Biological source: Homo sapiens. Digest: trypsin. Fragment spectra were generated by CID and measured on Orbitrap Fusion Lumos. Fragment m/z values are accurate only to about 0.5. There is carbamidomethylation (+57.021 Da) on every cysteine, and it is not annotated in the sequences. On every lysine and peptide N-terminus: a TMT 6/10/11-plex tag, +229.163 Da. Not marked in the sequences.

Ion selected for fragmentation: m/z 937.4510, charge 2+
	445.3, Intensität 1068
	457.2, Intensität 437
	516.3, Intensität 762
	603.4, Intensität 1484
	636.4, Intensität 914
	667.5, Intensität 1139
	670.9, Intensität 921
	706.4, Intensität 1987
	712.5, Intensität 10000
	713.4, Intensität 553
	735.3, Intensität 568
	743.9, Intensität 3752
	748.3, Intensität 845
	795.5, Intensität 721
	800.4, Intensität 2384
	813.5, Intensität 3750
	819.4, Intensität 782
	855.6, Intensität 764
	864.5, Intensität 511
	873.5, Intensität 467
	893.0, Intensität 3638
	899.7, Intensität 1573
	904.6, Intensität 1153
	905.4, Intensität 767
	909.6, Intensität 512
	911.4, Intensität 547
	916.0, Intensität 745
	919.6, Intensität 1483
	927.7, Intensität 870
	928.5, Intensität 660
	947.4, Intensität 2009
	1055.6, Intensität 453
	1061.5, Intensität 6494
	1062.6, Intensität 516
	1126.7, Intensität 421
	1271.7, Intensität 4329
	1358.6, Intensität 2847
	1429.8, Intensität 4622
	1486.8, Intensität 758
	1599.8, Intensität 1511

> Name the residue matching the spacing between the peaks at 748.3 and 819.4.
The gap comes to 71.1. The residue that fits is alanine (A), residue mass 71.0.

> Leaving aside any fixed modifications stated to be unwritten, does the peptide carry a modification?
No modification to report.

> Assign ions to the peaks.
445.3 = y5, 516.3 = y6, 603.4 = y7, 813.5 = y9, 1055.6 = y11, 1126.7 = y12, 748.3 = b4, 819.4 = b5, 947.4 = b6, 1061.5 = b7, 1271.7 = b9, 1358.6 = b10, 1429.8 = b11, 1486.8 = b12, 1599.8 = b13, 795.5 = y9-18, 909.6 = y10-18, 919.6 = a6, 1062.6 = b7 M+1

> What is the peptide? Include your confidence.
CDQDAQNPLSAGLQGA (firm, 99%)

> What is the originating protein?
Dynactin subunit 2 (DCTN2, Q13561), residues 240 to 255.

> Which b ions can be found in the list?
b4, b5, b6, b7, b9, b10, b11, b12 and b13.